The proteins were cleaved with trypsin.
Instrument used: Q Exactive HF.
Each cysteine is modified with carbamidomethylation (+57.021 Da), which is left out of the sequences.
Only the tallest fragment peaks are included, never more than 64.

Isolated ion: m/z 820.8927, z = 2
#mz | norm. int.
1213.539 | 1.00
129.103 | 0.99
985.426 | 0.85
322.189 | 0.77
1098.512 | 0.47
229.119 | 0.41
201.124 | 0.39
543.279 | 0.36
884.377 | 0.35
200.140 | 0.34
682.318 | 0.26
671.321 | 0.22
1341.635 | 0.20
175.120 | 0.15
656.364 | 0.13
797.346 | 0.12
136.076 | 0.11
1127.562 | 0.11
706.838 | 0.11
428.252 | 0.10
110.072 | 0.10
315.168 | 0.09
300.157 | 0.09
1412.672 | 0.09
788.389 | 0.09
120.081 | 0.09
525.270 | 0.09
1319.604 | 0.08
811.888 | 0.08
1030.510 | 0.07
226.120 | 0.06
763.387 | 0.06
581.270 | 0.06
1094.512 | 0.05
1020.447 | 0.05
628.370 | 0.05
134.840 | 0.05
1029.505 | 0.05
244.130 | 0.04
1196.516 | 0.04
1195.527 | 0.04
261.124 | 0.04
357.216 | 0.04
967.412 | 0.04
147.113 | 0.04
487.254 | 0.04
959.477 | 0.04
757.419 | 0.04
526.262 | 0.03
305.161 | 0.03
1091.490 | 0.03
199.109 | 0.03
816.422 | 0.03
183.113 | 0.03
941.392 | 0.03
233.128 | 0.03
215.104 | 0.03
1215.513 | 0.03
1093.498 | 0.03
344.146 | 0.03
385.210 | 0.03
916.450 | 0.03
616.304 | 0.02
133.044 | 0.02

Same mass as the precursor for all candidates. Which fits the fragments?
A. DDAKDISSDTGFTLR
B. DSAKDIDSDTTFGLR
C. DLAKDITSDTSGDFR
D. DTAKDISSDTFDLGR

The peptide is DLAKDITSDTSGDFR (C).

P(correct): 99%
Labelled peaks:
  1213.539 y11+
  985.426 y9+
  322.189 y2+
  1098.512 y10+
  229.119 b2+
  201.124 a2+
  543.279 b5+
  884.377 y8+
  200.140 int(AK)
  682.318 y6+
  671.321 y12++
  1341.635 y12+
  175.120 y1+
  656.364 b6+
  797.346 y7+
  706.838 y13++
  428.252 b4+
  315.168 int(AKD)
  300.157 b3+
  1412.672 y13+
  120.081 imm. F
  525.270 b5-H2O+
  1319.604 b13+
  811.888 p-H2O++
  763.387 y14++
  581.270 y5+
  628.370 a6+
  244.130 int(KD)
  1196.516 y11-NH3+
  1195.527 y11-H2O+
  357.216 int(KDI)
  967.412 y9-H2O+
  959.477 b9+
  757.419 b7+
  305.161 y2-NH3+